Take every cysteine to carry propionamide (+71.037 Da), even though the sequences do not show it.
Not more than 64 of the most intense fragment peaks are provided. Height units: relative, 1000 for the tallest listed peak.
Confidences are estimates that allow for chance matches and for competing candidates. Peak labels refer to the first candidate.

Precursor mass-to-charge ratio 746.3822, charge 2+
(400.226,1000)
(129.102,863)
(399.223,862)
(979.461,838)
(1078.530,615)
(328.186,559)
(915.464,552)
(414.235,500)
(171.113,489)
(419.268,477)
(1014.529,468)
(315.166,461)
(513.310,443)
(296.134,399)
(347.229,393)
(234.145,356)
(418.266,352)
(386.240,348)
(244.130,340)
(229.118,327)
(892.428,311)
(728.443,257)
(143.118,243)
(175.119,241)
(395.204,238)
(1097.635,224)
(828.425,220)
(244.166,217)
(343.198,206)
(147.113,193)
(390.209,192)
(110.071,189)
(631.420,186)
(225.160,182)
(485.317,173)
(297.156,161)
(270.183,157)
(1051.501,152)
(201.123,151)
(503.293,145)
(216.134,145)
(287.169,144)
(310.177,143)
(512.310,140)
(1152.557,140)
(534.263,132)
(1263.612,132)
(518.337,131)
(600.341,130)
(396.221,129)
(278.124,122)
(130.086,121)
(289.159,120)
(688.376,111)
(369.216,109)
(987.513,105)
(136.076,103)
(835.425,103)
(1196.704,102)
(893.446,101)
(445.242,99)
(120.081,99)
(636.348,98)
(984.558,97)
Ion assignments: -
Peptide: none found

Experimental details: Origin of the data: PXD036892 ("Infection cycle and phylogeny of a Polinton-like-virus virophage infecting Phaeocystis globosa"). The sample: method: Q Exactive HF. The protease here was trypsin. Fragmented by HCD.